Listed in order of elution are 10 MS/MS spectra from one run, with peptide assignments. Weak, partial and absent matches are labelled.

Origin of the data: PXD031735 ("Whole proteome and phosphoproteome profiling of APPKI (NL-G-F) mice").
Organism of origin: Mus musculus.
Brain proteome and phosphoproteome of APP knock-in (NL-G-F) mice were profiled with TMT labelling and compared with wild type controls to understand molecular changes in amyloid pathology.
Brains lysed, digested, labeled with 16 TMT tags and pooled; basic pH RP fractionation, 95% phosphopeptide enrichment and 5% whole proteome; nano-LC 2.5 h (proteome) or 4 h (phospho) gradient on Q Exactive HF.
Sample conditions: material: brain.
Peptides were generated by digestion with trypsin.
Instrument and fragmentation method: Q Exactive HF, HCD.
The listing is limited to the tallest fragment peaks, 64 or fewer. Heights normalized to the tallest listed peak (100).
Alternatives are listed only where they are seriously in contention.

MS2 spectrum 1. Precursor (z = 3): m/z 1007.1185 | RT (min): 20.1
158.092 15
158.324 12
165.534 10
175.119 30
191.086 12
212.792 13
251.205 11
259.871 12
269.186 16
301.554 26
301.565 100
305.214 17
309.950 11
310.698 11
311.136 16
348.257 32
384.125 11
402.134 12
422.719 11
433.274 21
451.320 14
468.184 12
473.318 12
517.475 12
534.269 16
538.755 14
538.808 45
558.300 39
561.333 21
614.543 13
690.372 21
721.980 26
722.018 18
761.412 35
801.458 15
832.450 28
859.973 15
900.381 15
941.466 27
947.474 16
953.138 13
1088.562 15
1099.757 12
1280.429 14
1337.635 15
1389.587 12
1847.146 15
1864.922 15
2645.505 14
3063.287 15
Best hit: (tmtpro)-QQEAAQQAAAT(ph)TAS(ph)EHSREPSAAGR via the M+2 peak
P(correct): 30%
Lower-ranked matches: (tmtpro)-QQEAAQQAAAT(ph)T(ph)ASEHSREPSAAGR via the M+2 peak, 25%; (tmtpro)-QQEAAQQAAATT(ph)AS(ph)EHSREPSAAGR via the M+2 peak, 25%
Peak annotations for the leading candidate:
158.092: y1-17
175.119: y1
305.214: whole tag
433.274: b1
534.269: y10^2+
558.300: y6
561.333: b2
690.372: b3
761.412: b4
832.450: b5
1088.562: b7

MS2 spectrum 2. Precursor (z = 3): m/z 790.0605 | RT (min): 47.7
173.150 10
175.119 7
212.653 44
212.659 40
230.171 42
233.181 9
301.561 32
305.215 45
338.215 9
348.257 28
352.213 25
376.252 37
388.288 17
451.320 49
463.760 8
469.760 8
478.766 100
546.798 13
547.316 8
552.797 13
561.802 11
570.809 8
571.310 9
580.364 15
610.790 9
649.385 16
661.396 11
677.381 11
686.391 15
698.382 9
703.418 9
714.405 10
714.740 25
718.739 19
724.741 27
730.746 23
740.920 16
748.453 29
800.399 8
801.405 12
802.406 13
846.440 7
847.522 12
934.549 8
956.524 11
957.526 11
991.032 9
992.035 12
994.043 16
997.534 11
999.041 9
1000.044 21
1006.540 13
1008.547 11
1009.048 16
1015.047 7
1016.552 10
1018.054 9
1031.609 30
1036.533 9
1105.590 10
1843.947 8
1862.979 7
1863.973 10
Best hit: (tmtpro)-AGGGRPSS(ph)PSPSVVS(ph)EK(tmtpro) via the M+1 peak
P(correct): 85%
Lower-ranked matches: (tmtpro)-AGGGRPS(ph)SPSPSVVS(ph)EK(tmtpro) via the M+1 peak, 10%
Calculated monoisotopic mass: 2366.1530 Da
Organism: Mus musculus
Peak annotations for the leading candidate:
305.215: whole tag
348.257: a1
352.213: b5^2+
376.252: b1
451.320: y1
478.766: b8-98^2+
547.316: b4
570.809: b10-98^2+
571.310: b10-98^2+ 13C
580.364: y2
610.790: b10-18^2+
649.385: y3-98
686.391: b5-17
703.418: b5
748.453: y4-98
846.440: y4
847.522: y5-98
934.549: y6-98
956.524: b8-98
957.526: b8-98 13C
1031.609: y7-98

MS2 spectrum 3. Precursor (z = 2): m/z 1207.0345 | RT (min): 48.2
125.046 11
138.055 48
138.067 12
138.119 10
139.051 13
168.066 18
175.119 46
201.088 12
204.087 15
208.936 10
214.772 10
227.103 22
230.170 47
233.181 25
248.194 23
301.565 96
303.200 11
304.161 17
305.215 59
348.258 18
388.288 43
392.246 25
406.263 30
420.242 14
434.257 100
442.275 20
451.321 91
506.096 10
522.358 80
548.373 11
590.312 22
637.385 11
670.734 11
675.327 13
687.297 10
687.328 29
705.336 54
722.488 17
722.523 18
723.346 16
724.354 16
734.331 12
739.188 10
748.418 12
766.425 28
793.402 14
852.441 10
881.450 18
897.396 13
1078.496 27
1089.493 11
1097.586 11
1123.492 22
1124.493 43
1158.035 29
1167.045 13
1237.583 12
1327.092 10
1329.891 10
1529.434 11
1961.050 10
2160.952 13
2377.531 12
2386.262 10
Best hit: (tmtpro)-SSGQES(ph)ESIPEYTAEEER via the M+1 peak
P(correct): 55%
Lower-ranked matches: (tmtpro)-SSGQESES(ph)IPEYTAEEER via the M+1 peak, 30%
Organism: Mus musculus
Peak annotations for the leading candidate:
175.119: y1
304.161: y2
305.215: whole tag
392.246: b1
734.331: y6
793.402: b5
897.396: y7
1078.496: b8-98
1123.492: y9
1124.493: y9 13C

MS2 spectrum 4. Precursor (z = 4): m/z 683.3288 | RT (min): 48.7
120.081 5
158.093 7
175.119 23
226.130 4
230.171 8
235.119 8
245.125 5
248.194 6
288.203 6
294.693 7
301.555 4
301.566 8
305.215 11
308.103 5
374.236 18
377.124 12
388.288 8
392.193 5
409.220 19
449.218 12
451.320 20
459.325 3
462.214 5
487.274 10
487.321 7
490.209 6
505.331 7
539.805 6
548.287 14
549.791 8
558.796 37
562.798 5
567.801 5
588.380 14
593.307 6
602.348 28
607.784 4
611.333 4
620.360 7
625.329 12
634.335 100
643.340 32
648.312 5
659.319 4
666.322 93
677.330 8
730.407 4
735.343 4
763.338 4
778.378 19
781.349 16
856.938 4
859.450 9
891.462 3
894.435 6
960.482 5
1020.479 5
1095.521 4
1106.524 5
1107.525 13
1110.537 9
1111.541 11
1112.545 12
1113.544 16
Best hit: unknown

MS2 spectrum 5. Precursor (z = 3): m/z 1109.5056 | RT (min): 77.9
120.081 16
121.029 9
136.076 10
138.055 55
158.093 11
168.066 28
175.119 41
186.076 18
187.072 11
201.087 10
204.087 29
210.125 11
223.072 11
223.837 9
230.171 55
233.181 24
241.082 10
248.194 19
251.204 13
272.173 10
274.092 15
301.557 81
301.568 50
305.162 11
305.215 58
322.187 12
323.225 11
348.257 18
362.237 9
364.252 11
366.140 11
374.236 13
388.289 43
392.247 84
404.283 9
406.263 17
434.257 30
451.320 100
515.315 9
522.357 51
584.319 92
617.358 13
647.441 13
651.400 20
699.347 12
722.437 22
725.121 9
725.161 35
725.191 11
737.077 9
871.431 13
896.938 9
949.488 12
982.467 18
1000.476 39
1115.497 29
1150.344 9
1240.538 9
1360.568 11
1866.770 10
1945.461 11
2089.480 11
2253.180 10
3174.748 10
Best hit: (tmtpro)-SPQGS(ph)SESTSSDK(tmtpro)EDDEATDYVFR via the M+1 peak
P(correct): 55%
Lower-ranked matches: (tmtpro)-SPQGSS(ph)ESTSSDK(tmtpro)EDDEATDYVFR via the M+1 peak, 25%
Peak annotations for the leading candidate:
120.081: immonium F
136.076: immonium Y
158.093: y1-17
175.119: y1
305.162: y2-17
305.215: whole tag
322.187: y2
364.252: a1
392.247: b1
584.319: y4
617.358: b3
699.347: y5
871.431: y7
982.467: y8-18
1000.476: y8
1115.497: y9

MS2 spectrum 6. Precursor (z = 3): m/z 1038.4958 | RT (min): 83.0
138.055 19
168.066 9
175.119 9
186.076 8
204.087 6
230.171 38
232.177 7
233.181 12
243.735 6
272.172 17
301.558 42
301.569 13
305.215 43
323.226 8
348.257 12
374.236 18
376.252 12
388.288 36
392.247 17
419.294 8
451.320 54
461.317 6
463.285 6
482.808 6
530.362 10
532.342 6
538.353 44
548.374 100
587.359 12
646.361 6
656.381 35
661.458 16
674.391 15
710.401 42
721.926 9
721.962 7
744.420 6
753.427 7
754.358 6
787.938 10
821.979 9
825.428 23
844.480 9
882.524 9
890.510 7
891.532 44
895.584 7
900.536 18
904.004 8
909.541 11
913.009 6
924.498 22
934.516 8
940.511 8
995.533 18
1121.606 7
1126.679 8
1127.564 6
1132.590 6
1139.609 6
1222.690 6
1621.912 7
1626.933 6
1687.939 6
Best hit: (tmtpro)-SAK(tmtpro)S(ph)EES(ph)LTS(ph)LHAVDGDSK(tmtpro)
P(correct): 40%
Lower-ranked matches: (tmtpro)-SAK(tmtpro)S(ph)EESLT(ph)S(ph)LHAVDGDSK(tmtpro), 30%; (tmtpro)-SAK(tmtpro)S(ph)EES(ph)LT(ph)SLHAVDGDSK(tmtpro), 25%
Organism: Mus musculus
Peak annotations for the leading candidate:
305.215: whole tag
392.247: b1
451.320: y1
463.285: b2
482.808: b4-98^2+
538.353: y2
710.401: y4
825.428: y5
895.584: b3
924.498: y6
995.533: y7
1132.590: y8
1222.690: b6-98

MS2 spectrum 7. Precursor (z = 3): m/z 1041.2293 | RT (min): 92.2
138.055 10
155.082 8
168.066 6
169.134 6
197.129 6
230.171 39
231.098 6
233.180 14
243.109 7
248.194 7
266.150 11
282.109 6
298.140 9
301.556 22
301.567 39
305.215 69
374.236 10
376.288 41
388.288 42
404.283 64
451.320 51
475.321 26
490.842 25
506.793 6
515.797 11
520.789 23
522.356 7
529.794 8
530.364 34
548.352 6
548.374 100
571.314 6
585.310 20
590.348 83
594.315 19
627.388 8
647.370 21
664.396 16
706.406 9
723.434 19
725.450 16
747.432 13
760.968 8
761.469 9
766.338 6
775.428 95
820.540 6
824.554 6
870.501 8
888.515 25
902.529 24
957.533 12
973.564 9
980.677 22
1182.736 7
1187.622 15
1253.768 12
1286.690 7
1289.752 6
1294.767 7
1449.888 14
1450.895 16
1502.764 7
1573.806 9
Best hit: (tmtpro)-VADGQIS(ph)TEVSEAPVASDK(tmtpro)PK(tmtpro) via the M+1 peak
P(correct): 65%
Lower-ranked matches: (tmtpro)-VADGQIST(ph)EVSEAPVASDK(tmtpro)PK(tmtpro) via the M+1 peak, 35%
Peak annotations for the leading candidate:
169.134: int PV-28
197.129: int PV
231.098: int TE
298.140: int EAP
305.215: whole tag
376.288: a1
404.283: b1
451.320: y1
475.321: b2
490.842: y3^2+
530.364: y2-18
548.352: y4^2+
548.374: y2
590.348: b3
627.388: y6^2+
647.370: b4
706.406: int ASDK(tmtpro)
725.450: y8^2+
747.432: a5
760.968: y9^2+
761.469: y9^2+ 13C
775.428: b5
870.501: b6-18
888.515: b6
902.529: int PVASDK(tmtpro)
957.533: b7-98
980.677: y3
1182.736: y5
1187.622: b9-98
1253.768: y6
1286.690: b10-98
1449.888: y8
1450.895: y8 13C
1502.764: b12-98
1573.806: b13-98

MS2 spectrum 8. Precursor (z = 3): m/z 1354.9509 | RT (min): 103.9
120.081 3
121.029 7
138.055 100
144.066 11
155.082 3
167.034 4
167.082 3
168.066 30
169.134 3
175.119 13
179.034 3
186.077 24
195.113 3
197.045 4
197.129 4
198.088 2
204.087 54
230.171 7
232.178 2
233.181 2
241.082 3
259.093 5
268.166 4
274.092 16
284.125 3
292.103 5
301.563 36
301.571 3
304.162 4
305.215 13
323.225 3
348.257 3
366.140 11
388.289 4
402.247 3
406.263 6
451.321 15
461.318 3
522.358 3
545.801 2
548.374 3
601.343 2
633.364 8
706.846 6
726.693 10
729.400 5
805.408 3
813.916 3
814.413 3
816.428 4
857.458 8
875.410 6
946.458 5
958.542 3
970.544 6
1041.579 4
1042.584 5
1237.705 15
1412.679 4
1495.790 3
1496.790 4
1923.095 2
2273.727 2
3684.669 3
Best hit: (tmtpro)-RGN(deam)NS(ph)AVGSNADLT(ph)IEEDEEEEPVALQQAQQVR via the M+1 peak
P(correct): 80%
Peak annotations:
175.119: y1
305.215: whole tag
402.247: y3
461.318: b1
601.343: y5
633.364: b3
729.400: y6
816.428: b5-98
857.458: y7
970.544: y8
1041.579: y9
1042.584: y9 13C
1237.705: y11
1495.790: y13
1496.790: y13 13C

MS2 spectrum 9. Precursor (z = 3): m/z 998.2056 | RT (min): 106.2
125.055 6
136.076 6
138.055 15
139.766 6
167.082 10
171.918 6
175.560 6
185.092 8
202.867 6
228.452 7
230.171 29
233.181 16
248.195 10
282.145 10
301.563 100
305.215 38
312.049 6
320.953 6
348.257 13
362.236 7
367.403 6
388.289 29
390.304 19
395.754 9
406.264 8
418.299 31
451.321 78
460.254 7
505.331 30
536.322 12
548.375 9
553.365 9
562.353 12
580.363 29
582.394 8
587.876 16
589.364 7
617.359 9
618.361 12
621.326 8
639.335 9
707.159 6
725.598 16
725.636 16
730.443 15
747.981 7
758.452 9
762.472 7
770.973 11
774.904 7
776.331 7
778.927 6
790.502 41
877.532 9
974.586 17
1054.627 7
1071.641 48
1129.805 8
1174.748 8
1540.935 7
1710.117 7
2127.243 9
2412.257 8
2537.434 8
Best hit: (tmtpro)-LSPAK(tmtpro)S(ph)PSLS(ph)PSPPSPIEK(tmtpro) via the M+1 peak
P(correct): 50%
Lower-ranked matches: (tmtpro)-LSPAK(tmtpro)S(ph)PSLSPS(ph)PPSPIEK(tmtpro) via the M+1 peak, 40%; (tmtpro)-LSPAK(tmtpro)S(ph)PS(ph)LSPSPPSPIEK(tmtpro) via the M+1 peak, 10%
Organism: Mus musculus
Peak annotations for the leading candidate:
167.082: int SP-18
185.092: int SP
282.145: int PSP
305.215: whole tag
390.304: a1
395.754: y4^2+
418.299: b1
451.321: y1
505.331: b2
536.322: y7^2+
553.365: b5^2+
562.353: y2-18
580.363: y2
587.876: b6-98^2+
621.326: int PPSPIE
790.502: y4
877.532: y5
974.586: y6
1071.641: y7
1174.748: b6-98
2412.257: b17

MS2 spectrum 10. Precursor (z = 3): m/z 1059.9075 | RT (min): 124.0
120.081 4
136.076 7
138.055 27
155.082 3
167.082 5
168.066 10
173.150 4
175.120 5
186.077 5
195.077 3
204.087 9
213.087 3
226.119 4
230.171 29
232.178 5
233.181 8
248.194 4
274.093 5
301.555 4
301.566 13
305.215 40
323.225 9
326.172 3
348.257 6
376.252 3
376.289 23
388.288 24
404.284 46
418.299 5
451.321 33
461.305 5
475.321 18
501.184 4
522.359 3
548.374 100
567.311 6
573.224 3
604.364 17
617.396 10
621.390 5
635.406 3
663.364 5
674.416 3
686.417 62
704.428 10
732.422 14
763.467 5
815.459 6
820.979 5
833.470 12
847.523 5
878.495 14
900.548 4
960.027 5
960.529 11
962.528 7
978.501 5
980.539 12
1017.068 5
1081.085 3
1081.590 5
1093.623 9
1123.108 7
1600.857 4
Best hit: (tmtpro)-VAEQTFIK(tmtpro)DDYLETLS(ph)SPK(tmtpro) via the M+1 peak
P(correct): 55%
Lower-ranked matches: (tmtpro)-VAEQTFIK(tmtpro)DDYLETLSS(ph)PK(tmtpro) via the M+1 peak, 35%; (tmtpro)-VAEQTFIK(tmtpro)DDYLET(ph)LSSPK(tmtpro) via the M+1 peak, 10%
Organism: Mus musculus
Peak annotations for the leading candidate:
120.081: immonium F
136.076: immonium Y
305.215: whole tag
376.289: a1
404.284: b1
451.321: y1
475.321: b2
548.374: y2
604.364: b3
617.396: y3-18
635.406: y3
663.364: int K(tmtpro)DD
704.428: y4-98
732.422: b4
763.467: b8^2+
815.459: b5-18
820.979: b9^2+
833.470: b5
878.495: b10^2+
960.027: b11^2+
960.529: b11^2+ 13C
962.528: b6-18
980.539: b6
1081.085: b13^2+
1081.590: b13^2+ 13C
1093.623: b7
1123.108: b14-17^2+